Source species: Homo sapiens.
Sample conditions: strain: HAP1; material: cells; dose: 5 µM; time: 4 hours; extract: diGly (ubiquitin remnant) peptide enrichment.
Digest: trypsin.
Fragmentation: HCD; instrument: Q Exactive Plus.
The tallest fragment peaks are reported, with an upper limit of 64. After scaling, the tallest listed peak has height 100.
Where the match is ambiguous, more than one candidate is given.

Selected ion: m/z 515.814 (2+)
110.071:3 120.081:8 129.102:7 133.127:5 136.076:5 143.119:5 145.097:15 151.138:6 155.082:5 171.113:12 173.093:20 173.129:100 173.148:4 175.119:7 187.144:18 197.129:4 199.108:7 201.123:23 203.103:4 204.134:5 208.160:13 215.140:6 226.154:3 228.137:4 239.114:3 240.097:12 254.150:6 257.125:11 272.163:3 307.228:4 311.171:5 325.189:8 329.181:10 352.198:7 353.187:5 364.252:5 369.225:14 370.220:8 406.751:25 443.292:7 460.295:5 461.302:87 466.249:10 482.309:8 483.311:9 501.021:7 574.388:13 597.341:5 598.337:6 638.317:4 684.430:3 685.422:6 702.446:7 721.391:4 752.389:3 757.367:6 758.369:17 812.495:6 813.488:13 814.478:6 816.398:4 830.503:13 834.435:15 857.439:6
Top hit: TVQQIPGVGK(+4)
Assignment confidence: high
Other possibilities: n/a
Modifications: a SILAC label on K10
Theoretical neutral mass: 1029.6121 Da
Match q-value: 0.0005
Protein's organism: Homo sapiens
Observed mass: 1029.613 Da
Ions assigned:
m/z 133.127: y1-H2O+
m/z 151.138: y1+
m/z 155.082: internal PG
m/z 173.129: a2+
m/z 201.123: b2+
m/z 208.160: y2+
m/z 228.137: internal VQ
m/z 254.150: internal PGV
m/z 257.125: internal QQ
m/z 307.228: y3+
m/z 311.171: b3-H2O+
m/z 329.181: b3+
m/z 364.252: y4+
m/z 461.302: y5+
m/z 574.388: y6+
m/z 685.422: y7-NH3+
m/z 702.446: y7+
m/z 830.503: y8+